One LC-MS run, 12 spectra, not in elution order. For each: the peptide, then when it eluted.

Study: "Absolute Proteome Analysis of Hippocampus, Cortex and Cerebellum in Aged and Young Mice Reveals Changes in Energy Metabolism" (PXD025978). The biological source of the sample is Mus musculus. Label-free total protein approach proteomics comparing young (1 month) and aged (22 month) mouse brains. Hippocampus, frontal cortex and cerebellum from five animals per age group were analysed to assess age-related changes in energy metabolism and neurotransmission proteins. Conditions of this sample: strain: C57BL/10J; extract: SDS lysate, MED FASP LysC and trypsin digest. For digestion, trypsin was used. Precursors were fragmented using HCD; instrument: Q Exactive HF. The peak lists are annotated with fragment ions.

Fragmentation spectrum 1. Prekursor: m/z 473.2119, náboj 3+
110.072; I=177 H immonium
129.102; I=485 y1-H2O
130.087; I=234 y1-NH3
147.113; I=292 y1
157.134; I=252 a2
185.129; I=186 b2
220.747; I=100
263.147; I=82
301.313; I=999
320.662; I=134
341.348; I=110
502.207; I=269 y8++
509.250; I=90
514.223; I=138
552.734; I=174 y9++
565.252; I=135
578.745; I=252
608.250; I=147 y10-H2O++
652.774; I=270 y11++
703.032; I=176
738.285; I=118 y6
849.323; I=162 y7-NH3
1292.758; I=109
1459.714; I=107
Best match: LAETHQQECCQK
Match probability: 99%
Recorded at 13.9 min

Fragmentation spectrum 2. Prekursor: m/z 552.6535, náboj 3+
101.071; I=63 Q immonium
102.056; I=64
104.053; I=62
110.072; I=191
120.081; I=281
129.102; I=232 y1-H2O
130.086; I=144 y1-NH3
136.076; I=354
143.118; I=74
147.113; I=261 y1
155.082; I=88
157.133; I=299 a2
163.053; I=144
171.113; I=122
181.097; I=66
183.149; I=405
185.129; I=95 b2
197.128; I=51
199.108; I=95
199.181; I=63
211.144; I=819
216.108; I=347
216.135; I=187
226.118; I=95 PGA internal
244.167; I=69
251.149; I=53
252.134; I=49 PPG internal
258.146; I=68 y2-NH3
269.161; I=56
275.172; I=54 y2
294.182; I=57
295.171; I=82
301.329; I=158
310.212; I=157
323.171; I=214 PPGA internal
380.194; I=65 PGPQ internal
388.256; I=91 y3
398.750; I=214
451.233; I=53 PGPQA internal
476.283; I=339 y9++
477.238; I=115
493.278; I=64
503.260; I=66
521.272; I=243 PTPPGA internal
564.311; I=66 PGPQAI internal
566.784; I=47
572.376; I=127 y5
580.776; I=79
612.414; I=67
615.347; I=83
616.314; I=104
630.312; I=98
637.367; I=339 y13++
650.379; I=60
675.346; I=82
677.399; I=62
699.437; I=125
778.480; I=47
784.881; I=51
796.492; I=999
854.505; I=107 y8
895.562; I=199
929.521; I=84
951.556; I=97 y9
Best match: ALPTPPGAPGPQAILQK
Match probability: 99%
Recorded at 82.6 min

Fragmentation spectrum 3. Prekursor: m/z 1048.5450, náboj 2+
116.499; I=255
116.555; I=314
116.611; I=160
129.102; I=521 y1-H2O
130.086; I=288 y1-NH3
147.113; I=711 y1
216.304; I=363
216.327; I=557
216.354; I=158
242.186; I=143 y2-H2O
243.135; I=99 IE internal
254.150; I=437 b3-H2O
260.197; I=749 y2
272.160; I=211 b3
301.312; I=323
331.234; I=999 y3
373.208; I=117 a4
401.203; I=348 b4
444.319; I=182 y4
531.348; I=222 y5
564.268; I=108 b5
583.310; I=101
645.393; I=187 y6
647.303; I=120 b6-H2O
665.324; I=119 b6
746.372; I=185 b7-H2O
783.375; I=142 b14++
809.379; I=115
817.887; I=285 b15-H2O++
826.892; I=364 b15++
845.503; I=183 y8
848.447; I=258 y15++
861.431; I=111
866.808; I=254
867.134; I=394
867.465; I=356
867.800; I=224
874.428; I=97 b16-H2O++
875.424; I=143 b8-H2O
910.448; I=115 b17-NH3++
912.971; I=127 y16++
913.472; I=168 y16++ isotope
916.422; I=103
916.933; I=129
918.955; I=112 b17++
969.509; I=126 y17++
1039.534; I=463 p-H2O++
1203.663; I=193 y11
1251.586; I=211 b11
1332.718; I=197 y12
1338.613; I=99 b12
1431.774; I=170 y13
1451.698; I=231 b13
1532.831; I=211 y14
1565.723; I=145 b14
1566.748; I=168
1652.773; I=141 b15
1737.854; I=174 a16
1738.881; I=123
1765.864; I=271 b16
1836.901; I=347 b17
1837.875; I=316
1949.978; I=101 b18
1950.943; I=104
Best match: GTIEYTVESRDSLNSIALK
Match probability: 99%
Recorded at 73.8 min

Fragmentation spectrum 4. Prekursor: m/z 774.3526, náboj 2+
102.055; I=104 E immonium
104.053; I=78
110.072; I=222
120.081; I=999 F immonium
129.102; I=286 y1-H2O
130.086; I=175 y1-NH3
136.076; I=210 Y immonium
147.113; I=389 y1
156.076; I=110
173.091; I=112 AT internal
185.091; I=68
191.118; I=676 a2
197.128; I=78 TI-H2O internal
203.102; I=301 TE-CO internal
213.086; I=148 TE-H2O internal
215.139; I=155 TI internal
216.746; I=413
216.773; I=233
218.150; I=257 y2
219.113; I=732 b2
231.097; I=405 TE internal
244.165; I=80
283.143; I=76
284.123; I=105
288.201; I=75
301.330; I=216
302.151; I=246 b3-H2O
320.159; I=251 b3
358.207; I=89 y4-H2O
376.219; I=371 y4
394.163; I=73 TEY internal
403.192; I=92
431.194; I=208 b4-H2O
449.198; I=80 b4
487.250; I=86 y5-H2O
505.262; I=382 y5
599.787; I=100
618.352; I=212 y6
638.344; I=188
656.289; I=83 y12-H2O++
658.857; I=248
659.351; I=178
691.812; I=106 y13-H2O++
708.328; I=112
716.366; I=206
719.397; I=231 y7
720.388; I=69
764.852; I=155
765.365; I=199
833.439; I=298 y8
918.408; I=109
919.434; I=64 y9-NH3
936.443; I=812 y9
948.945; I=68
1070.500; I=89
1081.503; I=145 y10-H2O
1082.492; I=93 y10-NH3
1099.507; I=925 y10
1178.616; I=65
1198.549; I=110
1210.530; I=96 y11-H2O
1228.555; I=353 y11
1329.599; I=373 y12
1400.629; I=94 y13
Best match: FATEYCNTIEGTAK
Match probability: 99%
Recorded at 58.8 min

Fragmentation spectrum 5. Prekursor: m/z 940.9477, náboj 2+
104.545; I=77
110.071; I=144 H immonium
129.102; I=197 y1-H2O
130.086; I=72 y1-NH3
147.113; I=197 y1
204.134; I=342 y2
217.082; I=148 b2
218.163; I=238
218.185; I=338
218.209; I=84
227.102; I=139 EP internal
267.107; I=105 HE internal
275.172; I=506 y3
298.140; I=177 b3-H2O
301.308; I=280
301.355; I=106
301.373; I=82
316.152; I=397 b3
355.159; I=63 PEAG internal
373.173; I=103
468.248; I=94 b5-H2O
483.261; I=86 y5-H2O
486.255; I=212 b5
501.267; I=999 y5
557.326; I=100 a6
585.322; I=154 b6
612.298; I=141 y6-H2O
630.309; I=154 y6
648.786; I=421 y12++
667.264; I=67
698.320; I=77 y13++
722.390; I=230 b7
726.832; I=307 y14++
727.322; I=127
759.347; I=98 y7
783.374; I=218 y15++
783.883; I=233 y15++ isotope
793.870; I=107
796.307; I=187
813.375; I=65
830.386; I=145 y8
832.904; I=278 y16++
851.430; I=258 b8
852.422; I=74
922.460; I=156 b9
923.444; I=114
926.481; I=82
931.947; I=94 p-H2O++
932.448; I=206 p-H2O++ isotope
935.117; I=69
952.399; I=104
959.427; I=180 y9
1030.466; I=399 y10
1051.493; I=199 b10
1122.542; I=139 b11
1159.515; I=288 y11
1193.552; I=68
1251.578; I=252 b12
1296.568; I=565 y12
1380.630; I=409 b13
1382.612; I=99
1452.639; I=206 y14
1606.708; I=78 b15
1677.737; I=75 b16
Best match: TDVLGVHEAEAEEPEAGK
Match probability: 99%
Recorded at 49.5 min

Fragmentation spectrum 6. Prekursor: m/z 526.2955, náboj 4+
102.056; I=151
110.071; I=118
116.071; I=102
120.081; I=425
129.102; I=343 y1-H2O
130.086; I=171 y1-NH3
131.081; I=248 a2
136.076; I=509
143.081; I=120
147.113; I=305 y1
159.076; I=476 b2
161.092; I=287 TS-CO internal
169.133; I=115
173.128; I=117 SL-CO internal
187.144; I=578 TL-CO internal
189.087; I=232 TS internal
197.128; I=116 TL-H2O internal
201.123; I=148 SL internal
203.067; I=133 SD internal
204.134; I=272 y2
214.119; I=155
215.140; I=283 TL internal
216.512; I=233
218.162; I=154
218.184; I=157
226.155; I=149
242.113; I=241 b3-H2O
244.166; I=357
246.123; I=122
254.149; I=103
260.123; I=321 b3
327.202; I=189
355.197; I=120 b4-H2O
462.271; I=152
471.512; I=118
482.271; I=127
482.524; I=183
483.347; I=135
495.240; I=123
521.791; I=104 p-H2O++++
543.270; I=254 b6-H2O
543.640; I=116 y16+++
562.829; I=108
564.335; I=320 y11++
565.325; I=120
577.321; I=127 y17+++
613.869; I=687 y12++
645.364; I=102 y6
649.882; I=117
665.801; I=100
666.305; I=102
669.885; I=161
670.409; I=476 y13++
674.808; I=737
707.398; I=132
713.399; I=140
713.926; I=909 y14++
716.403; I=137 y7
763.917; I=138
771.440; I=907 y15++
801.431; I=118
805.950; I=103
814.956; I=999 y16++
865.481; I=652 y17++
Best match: TGTLTSDSLVVRGVAGLRDGK
Match probability: 99%
Recorded at 68.6 min

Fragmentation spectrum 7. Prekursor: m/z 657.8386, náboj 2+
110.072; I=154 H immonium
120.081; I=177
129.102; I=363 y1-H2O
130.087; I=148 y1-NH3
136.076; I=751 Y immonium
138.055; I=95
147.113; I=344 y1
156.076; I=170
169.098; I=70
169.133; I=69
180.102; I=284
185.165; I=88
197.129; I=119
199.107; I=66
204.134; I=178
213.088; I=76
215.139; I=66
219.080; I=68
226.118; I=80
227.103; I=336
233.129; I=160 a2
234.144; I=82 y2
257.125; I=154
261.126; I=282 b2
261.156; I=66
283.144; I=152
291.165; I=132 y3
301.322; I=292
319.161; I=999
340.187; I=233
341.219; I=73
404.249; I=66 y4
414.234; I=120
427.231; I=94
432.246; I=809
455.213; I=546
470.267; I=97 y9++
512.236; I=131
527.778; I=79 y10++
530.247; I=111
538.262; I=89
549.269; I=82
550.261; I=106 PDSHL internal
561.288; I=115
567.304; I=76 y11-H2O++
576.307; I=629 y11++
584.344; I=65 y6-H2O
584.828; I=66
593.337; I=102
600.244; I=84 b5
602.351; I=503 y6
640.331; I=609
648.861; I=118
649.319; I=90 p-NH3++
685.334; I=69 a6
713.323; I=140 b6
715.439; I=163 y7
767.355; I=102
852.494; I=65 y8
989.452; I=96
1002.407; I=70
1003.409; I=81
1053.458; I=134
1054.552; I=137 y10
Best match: YPDSHLPTLGSK
Match probability: 99%
Recorded at 50.1 min

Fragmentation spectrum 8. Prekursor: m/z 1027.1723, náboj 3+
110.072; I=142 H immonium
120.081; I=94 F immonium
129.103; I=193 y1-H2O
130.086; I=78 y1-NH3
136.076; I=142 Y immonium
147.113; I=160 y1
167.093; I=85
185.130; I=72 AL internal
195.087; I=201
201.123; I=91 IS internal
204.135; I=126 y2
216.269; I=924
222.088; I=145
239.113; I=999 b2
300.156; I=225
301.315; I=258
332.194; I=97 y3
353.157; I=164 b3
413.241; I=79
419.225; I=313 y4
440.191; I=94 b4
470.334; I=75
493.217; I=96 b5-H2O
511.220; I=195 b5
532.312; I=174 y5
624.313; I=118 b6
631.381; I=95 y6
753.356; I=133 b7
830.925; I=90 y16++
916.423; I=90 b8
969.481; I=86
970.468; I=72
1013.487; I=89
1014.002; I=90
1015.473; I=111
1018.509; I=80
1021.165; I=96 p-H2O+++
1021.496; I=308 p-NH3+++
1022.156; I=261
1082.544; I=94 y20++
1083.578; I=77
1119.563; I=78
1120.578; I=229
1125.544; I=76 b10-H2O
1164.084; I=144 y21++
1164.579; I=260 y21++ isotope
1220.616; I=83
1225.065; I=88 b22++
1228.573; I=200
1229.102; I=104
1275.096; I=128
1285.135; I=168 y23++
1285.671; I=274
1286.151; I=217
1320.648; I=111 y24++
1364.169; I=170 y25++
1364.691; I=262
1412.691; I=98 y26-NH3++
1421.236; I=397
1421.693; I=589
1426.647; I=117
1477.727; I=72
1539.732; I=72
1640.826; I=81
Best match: THNSALEYNIFEGMECRGSPLVVISQGK
Match probability: 99%
Recorded at 102.6 min

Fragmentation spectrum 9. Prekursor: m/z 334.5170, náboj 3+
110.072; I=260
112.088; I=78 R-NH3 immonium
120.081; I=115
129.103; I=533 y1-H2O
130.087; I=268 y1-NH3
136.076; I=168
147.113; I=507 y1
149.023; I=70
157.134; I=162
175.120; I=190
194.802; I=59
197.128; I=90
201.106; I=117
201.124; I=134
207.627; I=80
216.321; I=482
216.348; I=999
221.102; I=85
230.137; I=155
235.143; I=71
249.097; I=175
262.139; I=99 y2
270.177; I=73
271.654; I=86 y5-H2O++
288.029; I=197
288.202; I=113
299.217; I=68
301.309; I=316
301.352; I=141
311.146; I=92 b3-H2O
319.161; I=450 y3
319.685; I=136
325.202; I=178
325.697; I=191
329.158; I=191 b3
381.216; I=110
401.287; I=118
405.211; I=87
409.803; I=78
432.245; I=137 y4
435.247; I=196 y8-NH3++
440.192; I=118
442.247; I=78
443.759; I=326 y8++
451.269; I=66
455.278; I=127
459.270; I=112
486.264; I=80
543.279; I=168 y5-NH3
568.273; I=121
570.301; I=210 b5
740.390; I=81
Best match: DGRLQIGDK
Match probability: 99%
Recorded at 29.4 min

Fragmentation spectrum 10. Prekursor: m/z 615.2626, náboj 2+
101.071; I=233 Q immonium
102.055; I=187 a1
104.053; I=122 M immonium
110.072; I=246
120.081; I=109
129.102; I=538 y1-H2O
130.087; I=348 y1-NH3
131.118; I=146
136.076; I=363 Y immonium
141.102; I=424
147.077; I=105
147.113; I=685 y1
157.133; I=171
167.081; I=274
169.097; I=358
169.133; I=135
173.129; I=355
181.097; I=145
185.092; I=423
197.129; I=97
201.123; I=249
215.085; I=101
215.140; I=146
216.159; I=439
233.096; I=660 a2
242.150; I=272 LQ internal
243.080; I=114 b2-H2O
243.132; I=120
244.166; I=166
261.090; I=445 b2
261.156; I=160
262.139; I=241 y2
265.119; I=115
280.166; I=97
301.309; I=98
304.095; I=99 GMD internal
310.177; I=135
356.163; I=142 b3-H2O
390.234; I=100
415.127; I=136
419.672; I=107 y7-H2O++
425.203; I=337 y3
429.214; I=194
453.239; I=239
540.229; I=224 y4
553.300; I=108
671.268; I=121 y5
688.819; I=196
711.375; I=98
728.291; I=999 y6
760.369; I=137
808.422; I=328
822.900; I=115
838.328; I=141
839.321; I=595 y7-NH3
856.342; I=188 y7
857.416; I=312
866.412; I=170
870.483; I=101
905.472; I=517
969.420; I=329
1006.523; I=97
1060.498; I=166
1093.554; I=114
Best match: EMLQGMDYDK
Match probability: 99%
Recorded at 51.6 min

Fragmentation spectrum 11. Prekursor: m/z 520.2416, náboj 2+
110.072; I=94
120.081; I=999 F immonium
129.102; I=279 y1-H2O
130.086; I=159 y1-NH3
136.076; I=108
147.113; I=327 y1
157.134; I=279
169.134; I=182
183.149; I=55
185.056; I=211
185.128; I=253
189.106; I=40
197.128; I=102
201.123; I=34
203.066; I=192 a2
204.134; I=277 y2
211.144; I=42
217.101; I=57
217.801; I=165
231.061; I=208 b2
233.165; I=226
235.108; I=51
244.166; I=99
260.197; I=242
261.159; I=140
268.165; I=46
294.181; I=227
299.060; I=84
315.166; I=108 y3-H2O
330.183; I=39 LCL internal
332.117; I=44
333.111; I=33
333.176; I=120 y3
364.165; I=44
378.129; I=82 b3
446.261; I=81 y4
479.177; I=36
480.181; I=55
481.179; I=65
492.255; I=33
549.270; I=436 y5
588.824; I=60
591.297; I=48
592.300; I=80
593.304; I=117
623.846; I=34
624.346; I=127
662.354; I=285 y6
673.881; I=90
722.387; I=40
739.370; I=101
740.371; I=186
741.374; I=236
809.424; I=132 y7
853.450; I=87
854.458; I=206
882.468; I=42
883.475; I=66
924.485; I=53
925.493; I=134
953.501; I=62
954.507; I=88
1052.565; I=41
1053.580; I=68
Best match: DDFLCLEGK
Match probability: 99%
Recorded at 77.7 min

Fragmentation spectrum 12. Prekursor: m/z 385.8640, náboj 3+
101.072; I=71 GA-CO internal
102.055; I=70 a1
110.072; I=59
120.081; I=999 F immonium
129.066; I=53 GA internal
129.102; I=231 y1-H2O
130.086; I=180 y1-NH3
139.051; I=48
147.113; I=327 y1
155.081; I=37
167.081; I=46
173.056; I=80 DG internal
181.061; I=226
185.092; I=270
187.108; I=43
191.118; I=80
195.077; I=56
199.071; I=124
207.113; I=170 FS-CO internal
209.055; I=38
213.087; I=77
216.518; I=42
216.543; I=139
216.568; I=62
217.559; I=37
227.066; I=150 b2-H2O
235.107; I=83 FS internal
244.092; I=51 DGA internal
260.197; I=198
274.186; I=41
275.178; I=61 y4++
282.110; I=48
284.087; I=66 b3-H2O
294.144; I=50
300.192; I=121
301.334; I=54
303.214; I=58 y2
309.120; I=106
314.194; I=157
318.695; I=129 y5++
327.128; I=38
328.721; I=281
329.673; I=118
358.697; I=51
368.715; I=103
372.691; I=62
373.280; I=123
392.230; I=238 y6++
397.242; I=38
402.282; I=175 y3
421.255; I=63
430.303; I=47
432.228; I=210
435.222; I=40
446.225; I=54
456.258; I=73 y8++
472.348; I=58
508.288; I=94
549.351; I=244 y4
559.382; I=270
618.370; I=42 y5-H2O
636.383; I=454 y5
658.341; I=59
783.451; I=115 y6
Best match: EDGAFSFVRK
Match probability: 99%
Recorded at 50.0 min